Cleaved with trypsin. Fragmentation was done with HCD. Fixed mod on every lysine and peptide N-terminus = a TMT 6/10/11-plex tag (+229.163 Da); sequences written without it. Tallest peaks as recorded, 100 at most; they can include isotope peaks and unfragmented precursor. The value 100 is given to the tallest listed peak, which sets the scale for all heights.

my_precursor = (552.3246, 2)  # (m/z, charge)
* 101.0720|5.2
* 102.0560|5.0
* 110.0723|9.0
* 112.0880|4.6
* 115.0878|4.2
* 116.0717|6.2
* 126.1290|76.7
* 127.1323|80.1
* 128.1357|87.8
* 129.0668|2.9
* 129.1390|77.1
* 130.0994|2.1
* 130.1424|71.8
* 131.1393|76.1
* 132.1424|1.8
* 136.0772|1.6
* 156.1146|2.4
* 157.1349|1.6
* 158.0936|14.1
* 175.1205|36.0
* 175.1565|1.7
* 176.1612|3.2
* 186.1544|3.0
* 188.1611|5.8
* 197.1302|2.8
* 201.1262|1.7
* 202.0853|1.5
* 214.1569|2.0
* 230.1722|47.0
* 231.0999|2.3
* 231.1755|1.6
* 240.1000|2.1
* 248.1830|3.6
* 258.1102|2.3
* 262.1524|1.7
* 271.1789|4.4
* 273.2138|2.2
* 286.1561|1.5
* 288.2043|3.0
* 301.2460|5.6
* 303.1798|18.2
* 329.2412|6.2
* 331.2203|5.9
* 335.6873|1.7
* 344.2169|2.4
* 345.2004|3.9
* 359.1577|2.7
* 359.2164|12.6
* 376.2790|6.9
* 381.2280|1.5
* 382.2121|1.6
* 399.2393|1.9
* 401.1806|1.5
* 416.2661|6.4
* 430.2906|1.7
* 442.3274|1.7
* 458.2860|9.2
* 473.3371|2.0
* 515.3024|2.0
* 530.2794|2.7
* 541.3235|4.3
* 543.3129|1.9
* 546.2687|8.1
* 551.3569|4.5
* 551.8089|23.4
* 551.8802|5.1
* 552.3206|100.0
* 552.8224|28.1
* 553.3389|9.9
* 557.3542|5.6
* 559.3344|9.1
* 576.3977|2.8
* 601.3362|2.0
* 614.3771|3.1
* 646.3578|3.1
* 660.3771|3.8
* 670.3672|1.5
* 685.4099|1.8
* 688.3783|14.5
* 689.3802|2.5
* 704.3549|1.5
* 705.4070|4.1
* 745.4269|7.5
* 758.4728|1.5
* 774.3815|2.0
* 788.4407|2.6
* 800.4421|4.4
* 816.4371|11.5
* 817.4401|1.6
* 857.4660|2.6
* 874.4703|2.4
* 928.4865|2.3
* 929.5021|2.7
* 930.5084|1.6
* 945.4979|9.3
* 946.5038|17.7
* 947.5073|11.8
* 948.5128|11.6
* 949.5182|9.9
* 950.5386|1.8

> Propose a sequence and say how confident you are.
EVTEQIR [0.99]

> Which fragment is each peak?
mz,ion
101.0720,imm(Q)
102.0560,imm(E)
112.0880,imm(R-NH3)
126.1290,tag reporter
127.1323,tag reporter
128.1357,tag reporter
129.1390,tag reporter
130.1424,tag reporter
131.1393,tag reporter
132.1424,tag reporter isotope
158.0936,y(1)-NH3
175.1205,y(1)
230.1722,cleaved tag
231.1755,cleaved tag isotope
271.1789,y(2)-NH3
288.2043,y(2)
331.2203,a(1)
359.1577,int. TEQ
359.2164,b(1)
399.2393,y(3)-NH3
416.2661,y(3)
430.2906,a(2)
458.2860,b(2)
541.3235,b(3)-H2O
543.3129,parent-H2O++
552.3206,parent++
552.8224,parent++ isotope
559.3344,b(3)
646.3578,y(5)
670.3672,b(4)-H2O
688.3783,b(4)
689.3802,b(4) isotope
745.4269,y(6)
788.4407,a(5)
816.4371,b(5)
817.4401,b(5) isotope
Another precursor seems to contribute: VIDGADGAR, 2+, precursor 551.81. Ions: y(3) 303.1798, b(2) 442.3274, y(6) 546.2687, b(3) 557.3542, b(4) 614.3771, b(5) 685.4099, y(8) 774.3815, b(6) 800.4421, b(7) 857.4660